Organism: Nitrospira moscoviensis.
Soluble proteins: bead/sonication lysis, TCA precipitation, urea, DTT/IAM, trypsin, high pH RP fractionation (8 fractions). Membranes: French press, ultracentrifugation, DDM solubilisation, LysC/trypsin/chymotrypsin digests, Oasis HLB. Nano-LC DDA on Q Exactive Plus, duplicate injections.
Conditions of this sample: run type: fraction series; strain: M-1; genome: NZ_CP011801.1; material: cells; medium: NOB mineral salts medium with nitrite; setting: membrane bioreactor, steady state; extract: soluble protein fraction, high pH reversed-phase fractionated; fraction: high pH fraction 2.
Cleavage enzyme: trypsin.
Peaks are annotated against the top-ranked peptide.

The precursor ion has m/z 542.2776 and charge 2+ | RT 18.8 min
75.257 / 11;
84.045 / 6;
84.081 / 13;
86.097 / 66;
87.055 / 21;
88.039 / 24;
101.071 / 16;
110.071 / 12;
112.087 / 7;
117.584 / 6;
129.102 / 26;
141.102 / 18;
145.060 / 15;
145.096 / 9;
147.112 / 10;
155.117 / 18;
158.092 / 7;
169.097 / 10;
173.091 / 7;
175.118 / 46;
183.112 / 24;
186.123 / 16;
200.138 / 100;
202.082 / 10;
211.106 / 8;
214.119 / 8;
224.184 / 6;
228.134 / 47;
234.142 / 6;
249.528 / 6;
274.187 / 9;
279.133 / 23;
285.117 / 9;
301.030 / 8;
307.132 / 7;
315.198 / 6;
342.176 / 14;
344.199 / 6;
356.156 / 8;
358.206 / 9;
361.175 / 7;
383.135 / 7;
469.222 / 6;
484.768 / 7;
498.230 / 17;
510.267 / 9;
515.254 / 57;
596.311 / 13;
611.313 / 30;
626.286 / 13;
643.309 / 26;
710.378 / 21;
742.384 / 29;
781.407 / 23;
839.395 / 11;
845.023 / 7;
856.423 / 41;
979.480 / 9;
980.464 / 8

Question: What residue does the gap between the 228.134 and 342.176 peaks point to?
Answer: Delta = 114.042; match: asparagine (N) (residue mass 114.043).

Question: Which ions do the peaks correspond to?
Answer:
175.12: y1
515.25: y4
643.31: y5
742.38: y6
856.42: y7
228.13: b2
342.18: b3
158.09: y1-NH3
498.23: y4-NH3
626.29: y5-NH3
839.40: y7-NH3
211.11: b2-NH3
87.06: a1
200.14: a2
186.12: internal NV-CO
214.12: internal NV
84.05: immonium E-H2O
86.10: immonium L/I
101.07: immonium Q
112.09: immonium R-NH3

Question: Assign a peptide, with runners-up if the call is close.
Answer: NLNVQPNER
Probability correct: 0.99
Could also be: -

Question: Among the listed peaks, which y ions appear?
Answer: y1, y4, y5, y6 and y7.

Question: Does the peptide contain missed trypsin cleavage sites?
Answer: No.